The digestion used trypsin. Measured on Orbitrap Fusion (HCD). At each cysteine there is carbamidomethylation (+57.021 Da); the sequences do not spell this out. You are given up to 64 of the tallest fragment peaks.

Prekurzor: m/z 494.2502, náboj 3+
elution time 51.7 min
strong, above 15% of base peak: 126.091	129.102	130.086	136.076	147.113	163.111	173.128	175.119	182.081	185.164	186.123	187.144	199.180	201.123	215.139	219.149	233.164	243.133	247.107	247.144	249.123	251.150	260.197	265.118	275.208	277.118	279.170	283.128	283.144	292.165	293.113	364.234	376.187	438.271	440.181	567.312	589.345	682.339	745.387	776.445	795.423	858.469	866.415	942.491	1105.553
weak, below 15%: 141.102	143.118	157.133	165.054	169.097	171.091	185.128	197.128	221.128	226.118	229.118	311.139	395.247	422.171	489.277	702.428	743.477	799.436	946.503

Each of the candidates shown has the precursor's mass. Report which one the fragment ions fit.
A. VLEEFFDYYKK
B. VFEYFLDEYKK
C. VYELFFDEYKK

B (VFEYFLDEYKK). Matched fragment ions of the b and y series: 3 for A, 10 for B and 5 for C.

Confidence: 99%
Matched peaks:
147.113: y1
275.208: y2
438.271: y3
567.312: y4
682.339: y5
795.423: y6
942.491: y7
1105.553: y8
247.144: b2
376.187: b3
129.102: y1-H2O
130.086: y1-NH3
219.149: a2
422.171: internal FEY-H2O
440.181: internal FEY
136.076: immonium Y